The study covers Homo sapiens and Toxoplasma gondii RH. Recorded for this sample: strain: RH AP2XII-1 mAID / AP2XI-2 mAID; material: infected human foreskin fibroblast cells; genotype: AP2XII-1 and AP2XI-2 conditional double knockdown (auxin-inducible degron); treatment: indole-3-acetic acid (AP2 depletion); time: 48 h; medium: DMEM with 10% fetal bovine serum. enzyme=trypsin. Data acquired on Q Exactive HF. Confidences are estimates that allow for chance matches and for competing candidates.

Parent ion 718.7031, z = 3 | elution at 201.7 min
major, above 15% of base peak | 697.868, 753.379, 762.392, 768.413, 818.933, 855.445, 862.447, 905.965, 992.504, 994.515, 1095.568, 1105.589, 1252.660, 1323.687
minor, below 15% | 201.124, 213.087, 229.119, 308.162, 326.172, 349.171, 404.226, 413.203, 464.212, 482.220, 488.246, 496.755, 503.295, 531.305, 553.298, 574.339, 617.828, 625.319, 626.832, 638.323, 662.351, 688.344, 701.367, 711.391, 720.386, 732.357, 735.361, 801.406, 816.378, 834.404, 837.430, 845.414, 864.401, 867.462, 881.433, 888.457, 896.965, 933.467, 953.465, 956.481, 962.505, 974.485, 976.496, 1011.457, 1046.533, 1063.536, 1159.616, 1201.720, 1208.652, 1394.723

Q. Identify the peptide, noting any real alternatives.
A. ETLSSLEAAFLHSGHAVAASR (secure)

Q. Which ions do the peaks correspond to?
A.
- 201.124: LS internal
- 213.087: b2-H2O
- 326.172: b3-H2O
- 404.226: y4
- 413.203: b4-H2O
- 488.246: y10-NH3 2+
- 496.755: y10 2+
- 503.295: y5
- 553.298: y11 2+
- 617.828: y12-H2O 2+
- 626.832: y12 2+
- 662.351: y13 2+
- 697.868: y14 2+
- 711.391: y7
- 753.379: y15-H2O 2+
- 762.392: y15 2+
- 768.413: y8
- 818.933: y16 2+
- 837.430: y9-H2O
- 855.445: y9
- 862.447: y17 2+
- 896.965: y18-H2O 2+
- 905.965: y18 2+
- 962.505: y19 2+
- 974.485: y10-H2O
- 992.504: y10
- 1105.589: y11
- 1252.660: y12
- 1323.687: y13
- 1394.723: y14

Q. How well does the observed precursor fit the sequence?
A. The mass error is +0.4 ppm, as the calculated m/z is 718.7028.

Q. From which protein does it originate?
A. Peptidase M16 inactive domain-containing protein (TGVEG_227948, V4ZKE2, Toxoplasma gondii), residues 913 to 933 (shared; other genes: 1).

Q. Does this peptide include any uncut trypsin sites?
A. Zero.

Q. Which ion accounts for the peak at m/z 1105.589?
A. That peak, m/z 1105.589, is y11: the last 11 residues (LHSGHAVAASR), charge 1+.